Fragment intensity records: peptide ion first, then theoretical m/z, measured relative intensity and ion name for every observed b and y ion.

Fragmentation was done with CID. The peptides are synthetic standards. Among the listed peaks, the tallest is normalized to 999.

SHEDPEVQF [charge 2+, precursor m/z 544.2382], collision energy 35
166.086 120 y1
294.145 410 y2
348.135 20 b6++
393.213 60 y3
397.669 539 b7++
461.699 959 b8++
469.168 80 b4
522.256 40 y4
619.309 60 y5
695.263 330 b6
794.332 999 b7
922.390 410 b8

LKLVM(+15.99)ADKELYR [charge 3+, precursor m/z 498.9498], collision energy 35
175.119 50 y1
226.137 10 y3++
242.186 100 b2
290.658 20 y4++
338.182 190 y2
394.223 80 b7++
412.219 20 y6++
447.738 10 y7++
451.266 509 y3
454.339 30 b4
458.270 589 b8++
522.792 200 b9++
570.790 20 y9++
579.334 100 b10++
580.309 999 y4
627.332 370 y10++
660.865 30 b11++
691.379 110 y11++
787.438 100 b7
915.533 50 b8
1044.576 20 b9

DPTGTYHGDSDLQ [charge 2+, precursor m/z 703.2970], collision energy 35
260.160 90 y2
314.135 50 b3
371.156 10 b4
375.187 20 y3
462.219 40 y4
472.204 40 b5
516.207 20 b10++
546.733 10 y10++
573.720 120 b11++
577.246 10 y5
597.257 160 y11++
630.262 559 b12++
634.268 40 y6
635.267 30 b6
645.784 140 y12++
771.327 70 y7
772.326 80 b7
829.348 30 b8
934.390 110 y8
944.374 120 b9
1031.406 70 b10
1035.438 70 y9
1092.459 210 y10
1146.433 260 b11
1193.507 60 y11
1259.517 999 b12

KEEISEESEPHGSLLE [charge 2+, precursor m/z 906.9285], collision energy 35
258.145 20 b2
387.187 40 b3
441.222 10 y8++
500.271 110 b4
518.282 50 y5
587.304 80 b5
613.780 10 y11++
648.291 90 b11++
655.341 90 y6
657.296 10 y12++
676.802 130 b12++
716.346 180 b6
720.318 250 b13++
752.394 999 y7
776.860 669 b14++
778.360 20 y14++
833.402 919 b15++
842.881 100 y15++
845.389 230 b7
881.436 90 y8
932.421 130 b8
968.468 280 y9
1061.463 959 b9
1097.511 210 y10
1158.516 40 b10
1226.554 130 y11
1295.575 340 b11
1313.586 430 y12
1352.596 60 b12
1426.670 130 y13
1439.629 30 b13
1552.713 30 b14
1555.712 110 y14
1684.755 80 y15